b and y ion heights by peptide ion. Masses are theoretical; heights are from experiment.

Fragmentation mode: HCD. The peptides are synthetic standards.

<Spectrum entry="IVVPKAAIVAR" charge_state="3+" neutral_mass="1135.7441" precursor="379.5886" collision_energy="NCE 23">
<mz_values>173.116 175.119 213.160 229.658 246.156 269.192 300.695 304.710 312.228 340.229 345.224 364.742 396.771 413.269 458.309 462.803 512.337 529.346 600.383 608.413 679.450 728.478 792.534 825.531</mz_values>
<intensity_values>1 1 22 1 3 1 1 1 2 1 8 10 1 88 5 100 31 7 15 1 3 7 1 8</intensity_values>
<assignment>"y3²⁺" "y1" "b2" "y4²⁺" "y2" "b5²⁺" "y6²⁺" "b6²⁺" "b3" "b7²⁺" "y3" "y7²⁺" "b8²⁺" "y8²⁺" "y4" "y9²⁺" "y10²⁺" "y5" "y6" "b6" "b7" "y7" "b8" "y8"</assignment>
</Spectrum>

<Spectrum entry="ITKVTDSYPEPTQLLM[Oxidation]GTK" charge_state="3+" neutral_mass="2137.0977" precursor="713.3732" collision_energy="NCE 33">
<mz_values>147.113 215.139 305.182 442.302 452.217 502.776 565.301 615.824 678.385 745.409 806.444 907.492 908.472 917.469 1004.544 1133.587 1134.568 1230.640</mz_values>
<intensity_values>27 19 18 18 24 99 37 16 35 28 30 30 69 20 100 11 13 20</intensity_values>
<assignment>"y1" "b2" "y3" "b4" "y4" "y9²⁺" "y5" "y11²⁺" "y6" "b7" "y7" "y8" "b8" "b16²⁺" "y9" "y10" "b10" "y11"</assignment>
</Spectrum>

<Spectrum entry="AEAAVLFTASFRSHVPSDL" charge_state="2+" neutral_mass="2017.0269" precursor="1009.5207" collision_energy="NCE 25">
<mz_values>201.087 272.124 343.161 431.214 442.230 530.282 555.314 744.883 788.910 794.418 838.444 910.474 943.973 961.499 1144.575 1215.612 1316.659 1463.728 1488.759 1576.812 1587.828</mz_values>
<intensity_values>7 9 15 100 13 10 7 14 7 33 5 9 13 6 14 10 14 20 8 12 51</intensity_values>
<assignment>"b2" "b3" "b4" "y4" "b5" "y5" "b6" "b14²⁺" "y14²⁺" "b15²⁺" "y15²⁺" "y8" "b18²⁺" "b10" "y10" "y11" "y12" "y13" "b14" "y14" "b15"</assignment>
</Spectrum>